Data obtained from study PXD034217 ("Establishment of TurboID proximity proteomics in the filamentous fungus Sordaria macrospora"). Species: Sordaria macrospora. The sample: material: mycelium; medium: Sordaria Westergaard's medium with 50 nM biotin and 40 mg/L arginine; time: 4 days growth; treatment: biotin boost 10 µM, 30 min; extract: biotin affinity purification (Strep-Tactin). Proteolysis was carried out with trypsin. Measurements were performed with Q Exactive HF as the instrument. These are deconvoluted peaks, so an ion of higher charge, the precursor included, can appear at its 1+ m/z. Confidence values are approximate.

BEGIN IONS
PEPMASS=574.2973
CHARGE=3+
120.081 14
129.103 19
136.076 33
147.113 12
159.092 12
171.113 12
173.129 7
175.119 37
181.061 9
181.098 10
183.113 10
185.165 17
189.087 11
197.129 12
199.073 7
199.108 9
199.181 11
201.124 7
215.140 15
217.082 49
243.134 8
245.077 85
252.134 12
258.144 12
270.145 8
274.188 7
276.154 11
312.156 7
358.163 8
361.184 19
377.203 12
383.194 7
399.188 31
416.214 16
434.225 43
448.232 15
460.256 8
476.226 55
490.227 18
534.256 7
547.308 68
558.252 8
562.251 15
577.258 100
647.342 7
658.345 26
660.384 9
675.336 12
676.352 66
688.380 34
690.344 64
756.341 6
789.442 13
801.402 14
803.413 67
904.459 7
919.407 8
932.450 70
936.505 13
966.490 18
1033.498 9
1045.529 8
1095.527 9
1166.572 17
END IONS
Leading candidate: (-17.03)-QVQHVIDEIELGTEK
Match probability: 0.99
Theoretical neutral mass: 1719.8679 Da; Mass error: +1.2 ppm; Backbone bonds with an ion: 10 of 14; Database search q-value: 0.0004; Protein match: Uncharacterized protein (SMACR_08935, A0A8S8ZPW9); Protein positions: 492-506; Stretches of unproven order: Q1-H4, V5-I6
Peaks accounted for: 932.450 (b(8)), 547.308 (y(5)), 803.413 (b(7)), 676.352 (y(6)), 476.226 (b(4)), 434.225 (y(4)), 688.380 (b(6)), 658.345 (y(6)-H2O), 129.103 (y(1)-H2O), 416.214 (y(4)-H2O), 448.232 (a(4)), 789.442 (y(7)), 147.113 (y(1)), 377.203 (y(3)), 258.144 (y(2)-H2O), 276.154 (y(2)), 183.113 (a(2)), 1033.498 (y(9)), 660.384 (a(6)), 358.163 (int. IDE), 1045.529 (b(9)), 904.459 (a(8))